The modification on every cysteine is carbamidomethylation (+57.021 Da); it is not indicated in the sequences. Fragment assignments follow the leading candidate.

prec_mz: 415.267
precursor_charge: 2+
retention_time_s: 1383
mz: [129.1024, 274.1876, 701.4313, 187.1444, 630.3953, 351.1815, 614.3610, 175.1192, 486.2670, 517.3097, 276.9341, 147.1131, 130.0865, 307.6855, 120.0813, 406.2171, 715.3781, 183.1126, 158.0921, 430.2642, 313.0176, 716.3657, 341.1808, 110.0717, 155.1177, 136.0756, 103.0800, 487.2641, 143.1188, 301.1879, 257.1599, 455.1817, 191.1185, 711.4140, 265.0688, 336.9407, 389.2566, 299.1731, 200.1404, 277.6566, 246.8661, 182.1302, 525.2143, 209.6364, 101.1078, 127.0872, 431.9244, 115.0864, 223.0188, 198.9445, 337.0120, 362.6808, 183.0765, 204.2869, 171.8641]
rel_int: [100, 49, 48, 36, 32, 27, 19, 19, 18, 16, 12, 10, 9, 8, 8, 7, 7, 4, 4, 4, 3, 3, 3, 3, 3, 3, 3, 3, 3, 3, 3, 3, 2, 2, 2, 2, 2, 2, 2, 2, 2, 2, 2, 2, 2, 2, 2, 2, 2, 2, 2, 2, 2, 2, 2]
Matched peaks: 175.1192 = y1 +R, 517.3097 = y4 +QTL, 630.3953 = y5 +L, 701.4313 = y6 +A, 200.1404 = b2 +KA, 158.0921 = y1-NH3, 182.1302 = b2-H2O, 183.1126 = b2-NH3, 101.1078 = a1
Likeliest peptide: KALQTLR
Reliability: 0.99
Modifications: none
Theoretical neutral mass: 828.5181 Da
Matched intensity: 25%
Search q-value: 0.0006
Source protein: Solute carrier family 2, facilitated glucose transporter member 5 (SLC2A5, P22732)
Organism: Homo sapiens
Precursor neutral mass: 828.519 Da
Order not fixed by the main ion series: Q4-L6

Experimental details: Source organism: Homo sapiens. The sample: run type: fraction series; material: kidney cortex biopsy, pooled; fraction: gel slice 04. The enzyme used for digestion was trypsin. Acquisition instrument: Q Exactive HF.